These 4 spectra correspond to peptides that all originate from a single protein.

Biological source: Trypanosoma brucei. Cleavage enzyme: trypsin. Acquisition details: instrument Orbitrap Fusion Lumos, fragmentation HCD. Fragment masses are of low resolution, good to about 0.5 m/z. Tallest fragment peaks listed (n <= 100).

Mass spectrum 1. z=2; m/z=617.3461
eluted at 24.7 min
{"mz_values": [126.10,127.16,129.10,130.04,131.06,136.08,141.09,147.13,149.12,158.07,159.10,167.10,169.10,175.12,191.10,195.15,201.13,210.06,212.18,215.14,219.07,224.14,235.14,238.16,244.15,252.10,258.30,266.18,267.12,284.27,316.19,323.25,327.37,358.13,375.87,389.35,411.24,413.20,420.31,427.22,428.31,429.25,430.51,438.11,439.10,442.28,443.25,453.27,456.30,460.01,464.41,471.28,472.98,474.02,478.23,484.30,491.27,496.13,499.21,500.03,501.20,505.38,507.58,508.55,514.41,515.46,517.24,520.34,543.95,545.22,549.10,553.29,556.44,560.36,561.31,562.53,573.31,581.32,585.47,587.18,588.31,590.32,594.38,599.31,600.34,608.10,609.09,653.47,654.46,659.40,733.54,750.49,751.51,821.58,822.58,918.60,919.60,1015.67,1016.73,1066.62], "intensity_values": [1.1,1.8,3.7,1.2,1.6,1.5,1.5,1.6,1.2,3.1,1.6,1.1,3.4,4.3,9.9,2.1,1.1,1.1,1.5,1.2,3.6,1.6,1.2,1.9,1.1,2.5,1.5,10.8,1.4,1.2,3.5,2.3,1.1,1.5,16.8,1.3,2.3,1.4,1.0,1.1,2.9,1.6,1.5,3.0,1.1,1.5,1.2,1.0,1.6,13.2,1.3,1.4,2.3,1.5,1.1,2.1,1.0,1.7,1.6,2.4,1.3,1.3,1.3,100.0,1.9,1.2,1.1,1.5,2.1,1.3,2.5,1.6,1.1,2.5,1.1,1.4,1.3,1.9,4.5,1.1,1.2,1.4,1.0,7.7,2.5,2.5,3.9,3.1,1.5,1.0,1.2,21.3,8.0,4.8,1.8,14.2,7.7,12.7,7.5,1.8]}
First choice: M[Oxidation]APPAPPKPVGR
Confidence: 99%
Labelled peaks: 508.55 [y10^2] | 750.49 [y7] | 375.87 [y7^2] | 918.60 [y9] | 460.01 [y9^2] | 1015.67 [y10] | 191.10 [a2] | 751.51 [y7+i] | 919.60 [y9+i] | 1016.73 [y10+i] | 821.58 [y8] | 175.12 [y1] | 219.07 [b2] | 316.19 [b3] | 158.07 [y1-NH3] | 653.47 [y6] | 428.31 [y4] | 543.95 [y11^2] | 484.30 [b5] | 822.58 [y8+i] | 654.46 [y6+i]

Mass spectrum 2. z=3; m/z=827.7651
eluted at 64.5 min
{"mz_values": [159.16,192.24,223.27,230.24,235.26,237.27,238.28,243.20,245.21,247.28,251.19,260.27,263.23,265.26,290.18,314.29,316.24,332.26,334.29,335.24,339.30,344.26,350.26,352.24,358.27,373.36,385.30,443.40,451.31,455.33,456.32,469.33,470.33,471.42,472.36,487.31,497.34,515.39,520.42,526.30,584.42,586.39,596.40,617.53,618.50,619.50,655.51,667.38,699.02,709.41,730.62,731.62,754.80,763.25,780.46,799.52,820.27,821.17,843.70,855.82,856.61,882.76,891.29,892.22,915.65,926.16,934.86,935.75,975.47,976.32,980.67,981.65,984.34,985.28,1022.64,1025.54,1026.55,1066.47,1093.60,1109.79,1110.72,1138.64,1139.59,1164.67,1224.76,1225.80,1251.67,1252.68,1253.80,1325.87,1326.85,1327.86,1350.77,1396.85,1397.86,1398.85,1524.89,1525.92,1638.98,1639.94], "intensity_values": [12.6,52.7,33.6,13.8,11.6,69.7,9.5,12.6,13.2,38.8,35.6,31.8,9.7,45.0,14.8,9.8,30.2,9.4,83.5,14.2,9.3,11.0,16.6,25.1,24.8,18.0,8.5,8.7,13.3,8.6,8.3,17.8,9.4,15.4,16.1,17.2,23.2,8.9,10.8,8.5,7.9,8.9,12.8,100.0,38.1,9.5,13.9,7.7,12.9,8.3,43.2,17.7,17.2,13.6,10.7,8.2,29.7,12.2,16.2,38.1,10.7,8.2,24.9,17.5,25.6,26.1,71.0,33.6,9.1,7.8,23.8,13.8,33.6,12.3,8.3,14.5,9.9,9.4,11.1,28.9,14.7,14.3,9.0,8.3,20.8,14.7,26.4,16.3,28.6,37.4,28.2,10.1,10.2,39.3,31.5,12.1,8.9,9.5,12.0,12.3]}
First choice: YTSYVSAANQATDEHILPFLLK
Confidence: 99%
Labelled peaks: 617.53 [y5] | 334.29 [b3-H2O] | 934.86 [y17^2] | 237.27 [a2] | 265.26 [b2] | 730.62 [y6] | 1396.85 [y12] | 247.28 [b2-H2O] | 618.50 [y5+i] | 855.82 [y15^2] | 1325.87 [y11] | 984.34 [y18^2] | 260.27 [y2] | 1397.86 [y12+i] | 820.27 [y14^2 or b15^2] | 1109.79 [y9] | 1326.85 [y11+i] | 352.24 [b3] | 891.29 [y16^2] | 980.67 [y8] | 497.34 [b4-H2O] | 1224.76 [y10] | 373.36 [y3] | 731.62 [y6+i] | 487.31 [a4] | 843.70 [y7] | 1225.80 [y10+i] | 1110.72 [y9+i] | 1138.64 [b11-H2O] | 763.25 [y13^2] | 699.02 [y12^2] | 596.40 [b5-H2O] | 1639.94 [y14+i] | 1638.98 [y14] | 520.42 [y4] | 1525.92 [y13+i] | 1139.59 [b11-H2O+i] | 586.39 [a5] | 1524.89 [y13] | 515.39 [b4]

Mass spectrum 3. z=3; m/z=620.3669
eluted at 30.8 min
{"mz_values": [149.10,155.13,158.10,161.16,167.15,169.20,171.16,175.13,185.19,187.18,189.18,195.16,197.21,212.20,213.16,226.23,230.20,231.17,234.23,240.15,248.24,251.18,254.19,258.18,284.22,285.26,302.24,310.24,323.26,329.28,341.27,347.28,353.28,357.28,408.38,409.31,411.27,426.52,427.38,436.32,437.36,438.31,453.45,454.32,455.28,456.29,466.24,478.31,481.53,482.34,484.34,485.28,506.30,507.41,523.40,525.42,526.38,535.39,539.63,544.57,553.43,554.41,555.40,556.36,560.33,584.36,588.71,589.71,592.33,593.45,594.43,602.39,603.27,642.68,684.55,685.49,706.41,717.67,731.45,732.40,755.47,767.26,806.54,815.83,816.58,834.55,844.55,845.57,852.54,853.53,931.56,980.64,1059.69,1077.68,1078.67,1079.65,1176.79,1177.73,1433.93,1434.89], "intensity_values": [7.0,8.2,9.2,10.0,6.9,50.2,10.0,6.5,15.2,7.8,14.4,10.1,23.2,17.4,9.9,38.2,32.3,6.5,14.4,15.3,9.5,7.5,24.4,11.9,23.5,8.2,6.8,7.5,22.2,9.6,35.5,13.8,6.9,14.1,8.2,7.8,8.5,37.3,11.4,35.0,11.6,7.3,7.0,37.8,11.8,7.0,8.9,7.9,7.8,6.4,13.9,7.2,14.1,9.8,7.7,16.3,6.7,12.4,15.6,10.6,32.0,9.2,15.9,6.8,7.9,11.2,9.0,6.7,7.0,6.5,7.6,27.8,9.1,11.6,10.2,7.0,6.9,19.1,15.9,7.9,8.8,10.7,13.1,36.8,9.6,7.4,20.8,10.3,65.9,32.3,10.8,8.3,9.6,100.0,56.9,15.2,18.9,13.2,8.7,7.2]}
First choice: TKPVGSIVPKPAEAHLSK
Confidence: 99%
Labelled peaks: 1077.68 [y10] | 852.54 [y8] | 1078.67 [y10+i] | 426.52 [b4 or y8^2] | 815.83 [y16^2] | 853.53 [y8+i] | 230.20 [b2] | 717.67 [y14^2] | 1176.79 [y11] | 212.20 [b2-H2O] | 555.40 [y5] | 539.63 [y10^2] | 234.23 [y2] | 484.34 [y4] | 347.28 [y3] | 1177.73 [y11+i] | 806.54 [y16-H2O^2] | 767.26 [y15^2] | 684.55 [y6] | 1059.69 [y10-H2O] | 329.28 [y3-H2O] | 588.71 [b12^2 or y11^2] | 755.47 [y7] | 1433.93 [y14] | 980.64 [y9] | 408.38 [b4-H2O] | 310.24 [b3-NH3] | 834.55 [y8-H2O] | 1434.89 [y14+i] | 556.36 [y5+i]

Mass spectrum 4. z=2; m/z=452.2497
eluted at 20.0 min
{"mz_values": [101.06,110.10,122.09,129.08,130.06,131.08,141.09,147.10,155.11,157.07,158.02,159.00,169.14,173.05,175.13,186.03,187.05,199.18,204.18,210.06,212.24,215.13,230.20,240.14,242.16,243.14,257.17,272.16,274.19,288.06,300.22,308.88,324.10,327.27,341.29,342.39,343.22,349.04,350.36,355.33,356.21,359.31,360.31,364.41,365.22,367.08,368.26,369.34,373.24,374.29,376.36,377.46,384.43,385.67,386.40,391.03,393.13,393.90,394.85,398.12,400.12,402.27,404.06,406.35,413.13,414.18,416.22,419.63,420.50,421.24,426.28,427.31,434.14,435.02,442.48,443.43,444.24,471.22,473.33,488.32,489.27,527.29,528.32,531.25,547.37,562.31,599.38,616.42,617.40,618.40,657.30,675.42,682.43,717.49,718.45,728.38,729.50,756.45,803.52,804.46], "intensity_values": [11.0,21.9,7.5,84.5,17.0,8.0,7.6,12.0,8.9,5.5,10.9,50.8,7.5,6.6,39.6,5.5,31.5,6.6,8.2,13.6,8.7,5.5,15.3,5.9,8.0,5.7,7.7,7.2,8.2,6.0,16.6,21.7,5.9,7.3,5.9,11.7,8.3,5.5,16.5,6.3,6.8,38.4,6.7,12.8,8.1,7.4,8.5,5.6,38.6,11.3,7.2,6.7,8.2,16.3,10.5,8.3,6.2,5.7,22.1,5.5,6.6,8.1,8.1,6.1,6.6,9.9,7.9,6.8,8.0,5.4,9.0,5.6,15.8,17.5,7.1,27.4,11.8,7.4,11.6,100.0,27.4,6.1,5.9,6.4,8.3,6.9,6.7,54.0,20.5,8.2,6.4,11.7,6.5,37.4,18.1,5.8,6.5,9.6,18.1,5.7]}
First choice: DATKDVVR
Confidence: 99%
Labelled peaks: 488.32 [y4] | 616.42 [y5] | 159.00 [a2] | 175.13 [y1] | 373.24 [y3] | 359.31 [y6^2] | 717.49 [y6] | 187.05 [b2] | 443.43 [precursor-H2O^2] | 489.27 [y4+i] | 394.85 [y7^2] | 308.88 [y5^2] | 617.40 [y5+i] | 718.45 [y6+i] | 374.29 [y3+i] | 274.19 [y2] | 416.22 [b4] | 169.14 [b2-H2O] | 599.38 [y5-NH3] | 729.50 [b7] | 531.25 [b5] | 355.33 [y3-H2O] | 288.06 [b3]

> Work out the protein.
Uncharacterized protein (Tb10.389.1160, Q388Z1).

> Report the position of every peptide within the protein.
TKPVGSIVPKPAEAHLSK (180-197), MAPPAPPKPVGR (390-401), DATKDVVR (497-504), YTSYVSAANQATDEHILPFLLK (803-824).

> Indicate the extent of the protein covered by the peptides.
Residue count: 60 covered of 850 total (7%).